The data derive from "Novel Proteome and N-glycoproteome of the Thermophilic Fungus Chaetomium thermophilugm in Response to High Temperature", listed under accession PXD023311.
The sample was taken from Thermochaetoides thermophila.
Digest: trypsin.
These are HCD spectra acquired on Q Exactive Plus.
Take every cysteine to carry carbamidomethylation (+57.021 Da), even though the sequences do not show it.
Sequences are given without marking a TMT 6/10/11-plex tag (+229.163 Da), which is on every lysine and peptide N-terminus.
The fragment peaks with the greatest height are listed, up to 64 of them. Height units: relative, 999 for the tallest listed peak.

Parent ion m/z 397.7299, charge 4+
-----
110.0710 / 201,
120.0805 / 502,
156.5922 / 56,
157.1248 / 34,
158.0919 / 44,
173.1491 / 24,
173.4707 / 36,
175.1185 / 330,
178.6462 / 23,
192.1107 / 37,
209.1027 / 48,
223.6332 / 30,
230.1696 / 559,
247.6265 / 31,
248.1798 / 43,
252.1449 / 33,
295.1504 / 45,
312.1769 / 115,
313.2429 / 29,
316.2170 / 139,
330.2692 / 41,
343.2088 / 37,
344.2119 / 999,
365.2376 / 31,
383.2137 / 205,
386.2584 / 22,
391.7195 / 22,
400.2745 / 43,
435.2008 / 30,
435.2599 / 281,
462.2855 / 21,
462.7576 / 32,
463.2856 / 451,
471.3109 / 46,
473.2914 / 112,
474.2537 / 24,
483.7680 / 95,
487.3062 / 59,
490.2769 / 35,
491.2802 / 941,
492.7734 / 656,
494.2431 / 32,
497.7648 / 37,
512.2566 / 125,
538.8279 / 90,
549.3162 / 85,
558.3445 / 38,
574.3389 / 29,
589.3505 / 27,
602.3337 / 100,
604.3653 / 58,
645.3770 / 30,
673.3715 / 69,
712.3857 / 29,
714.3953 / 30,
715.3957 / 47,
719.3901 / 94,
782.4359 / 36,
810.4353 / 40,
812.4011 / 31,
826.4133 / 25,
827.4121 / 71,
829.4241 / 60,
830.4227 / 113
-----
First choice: NFLDKEAHR
Est. probability: 99%
Elemental formula: C65[13C]8H116N18[15N]2O19
Precursor mass error: -1.9 ppm
Matched intensity: 84%
Bond coverage: 8 of 8
Protein's organism: Chaetomium thermophilum
Measured neutral mass: 1586.890 Da
Residues whose order the peaks leave open: none
Explained peaks:
-----
110.0710 / 201 imm. H,
120.0805 / 502 imm. F,
156.5922 / 56 y2(2+),
157.1248 / 34 unassigned,
158.0919 / 44 y1-17,
173.1491 / 24 unassigned,
173.4707 / 36 unassigned,
175.1185 / 330 y1,
178.6462 / 23 unassigned,
192.1107 / 37 y3(2+),
209.1027 / 48 internal AH,
223.6332 / 30 unassigned,
230.1696 / 559 intact tag,
247.6265 / 31 y4-18(2+),
248.1798 / 43 unassigned,
252.1449 / 33 unassigned,
295.1504 / 45 y2-17,
312.1769 / 115 y2,
313.2429 / 29 unassigned,
316.2170 / 139 a1,
330.2692 / 41 unassigned,
343.2088 / 37 unassigned,
344.2119 / 999 b1,
365.2376 / 31 unassigned,
383.2137 / 205 y3,
386.2584 / 22 unassigned,
391.7195 / 22 unassigned,
400.2745 / 43 unassigned,
435.2008 / 30 unassigned,
435.2599 / 281 y5(2+),
462.2855 / 21 unassigned,
462.7576 / 32 unassigned,
463.2856 / 451 a2,
471.3109 / 46 unassigned,
473.2914 / 112 internal DK,
474.2537 / 24 b2-17,
483.7680 / 95 y6-18(2+),
487.3062 / 59 internal KE,
490.2769 / 35 unassigned,
491.2802 / 941 b2,
492.7734 / 656 y6(2+),
494.2431 / 32 y4-18,
497.7648 / 37 unassigned,
512.2566 / 125 y4,
538.8279 / 90 b5(2+),
549.3162 / 85 y7(2+),
558.3445 / 38 internal KEA,
574.3389 / 29 unassigned,
589.3505 / 27 unassigned,
602.3337 / 100 internal DKE,
604.3653 / 58 b3,
645.3770 / 30 unassigned,
673.3715 / 69 internal DKEA,
712.3857 / 29 unassigned,
714.3953 / 30 unassigned,
715.3957 / 47 unassigned,
719.3901 / 94 b4,
782.4359 / 36 unassigned,
810.4353 / 40 unassigned,
812.4011 / 31 unassigned,
826.4133 / 25 unassigned,
827.4121 / 71 unassigned,
829.4241 / 60 unassigned,
830.4227 / 113 unassigned
-----